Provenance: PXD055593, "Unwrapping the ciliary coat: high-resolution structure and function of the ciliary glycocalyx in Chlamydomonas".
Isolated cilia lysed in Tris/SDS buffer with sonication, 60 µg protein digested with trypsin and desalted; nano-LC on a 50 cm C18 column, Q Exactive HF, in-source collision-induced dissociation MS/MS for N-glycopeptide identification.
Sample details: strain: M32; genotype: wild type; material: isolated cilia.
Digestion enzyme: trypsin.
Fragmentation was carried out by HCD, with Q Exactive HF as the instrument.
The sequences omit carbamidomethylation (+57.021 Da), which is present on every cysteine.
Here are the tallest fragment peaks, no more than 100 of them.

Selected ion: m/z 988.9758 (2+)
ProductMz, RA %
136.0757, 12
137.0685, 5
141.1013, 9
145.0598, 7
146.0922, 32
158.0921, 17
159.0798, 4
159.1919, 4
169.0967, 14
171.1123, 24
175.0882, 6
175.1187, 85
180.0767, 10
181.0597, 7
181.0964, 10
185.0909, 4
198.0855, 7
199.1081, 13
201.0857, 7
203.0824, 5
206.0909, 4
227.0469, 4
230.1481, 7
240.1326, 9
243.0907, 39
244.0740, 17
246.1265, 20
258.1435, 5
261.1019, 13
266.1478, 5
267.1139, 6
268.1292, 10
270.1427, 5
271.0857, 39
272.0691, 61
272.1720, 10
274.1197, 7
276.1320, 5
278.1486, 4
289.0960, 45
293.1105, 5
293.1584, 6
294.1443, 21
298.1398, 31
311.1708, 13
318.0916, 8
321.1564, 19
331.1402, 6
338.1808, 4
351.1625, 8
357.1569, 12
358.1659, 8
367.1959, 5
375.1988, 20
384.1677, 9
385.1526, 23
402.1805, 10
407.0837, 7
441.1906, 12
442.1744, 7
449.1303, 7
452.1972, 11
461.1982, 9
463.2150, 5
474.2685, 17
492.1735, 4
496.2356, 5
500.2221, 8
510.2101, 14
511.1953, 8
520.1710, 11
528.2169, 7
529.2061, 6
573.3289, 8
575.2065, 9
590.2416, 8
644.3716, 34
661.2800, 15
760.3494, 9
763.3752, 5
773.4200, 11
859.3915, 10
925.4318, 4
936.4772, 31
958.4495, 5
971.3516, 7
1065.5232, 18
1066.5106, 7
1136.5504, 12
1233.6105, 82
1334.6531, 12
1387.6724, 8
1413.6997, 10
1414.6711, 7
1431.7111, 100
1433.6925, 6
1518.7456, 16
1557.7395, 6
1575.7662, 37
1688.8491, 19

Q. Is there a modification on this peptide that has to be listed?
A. Nope.

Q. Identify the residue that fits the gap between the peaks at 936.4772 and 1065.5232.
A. The residue mass of glutamate (E) is 129.0426, which matches the gap of 129.0460.

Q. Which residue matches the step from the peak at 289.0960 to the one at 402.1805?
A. Delta = 113.0845; match: leucine or isoleucine (L/I) (residue mass 113.0841).

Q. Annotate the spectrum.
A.
y1 175.1187
y3 375.1988
y4 474.2685
y6 644.3716
y7 773.4200
y8 936.4772
y9 1065.5232
y10 1136.5504
y11 1233.6105
y12 1334.6531
y13 1431.7111
y14 1518.7456
y15 1575.7662
y16 1688.8491
b2 289.0960
b3 402.1805
y1-NH3 158.0921
y13-H2O 1413.6997
b2-H2O 271.0857
b2-NH3 272.0691
b3-H2O 384.1677
b3-NH3 385.1526
b4-H2O 441.1906
b4-NH3 442.1744
b5-NH3 529.2061
a2 261.1019
PA-CO internal 141.1013
GS internal 145.0598
PA internal 169.0967
LG internal 171.1123
PT-H2O internal 181.0964
SP internal 185.0909
PT internal 199.1081
AE internal 201.0857
LGS-H2O internal 240.1326
CL-CO internal 246.1265
LGS internal 258.1435
TPA internal 270.1427
CL internal 274.1197
EY internal 293.1105
PAE internal 298.1398
PTPA internal 367.1959
YEAV internal 463.2150
PAEYE internal 590.2416
PAEYEA internal 661.2800
immonium Y 136.0757

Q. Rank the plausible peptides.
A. QCLGSPTPAEYEAVVAER, 0.99

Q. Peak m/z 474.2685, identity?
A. The peak at m/z 474.2685 is the ion y4, which here means the last 4 residues (VAER), charge 1+.

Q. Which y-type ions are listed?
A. y1, y3, y4, y6, y7, y8, y9, y10, y11, y12, y13, y14, y15 and y16.

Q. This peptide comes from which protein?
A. Flagellar associated protein 174 (CHLRE_02g105950v5, A8I439), residues 45 to 62.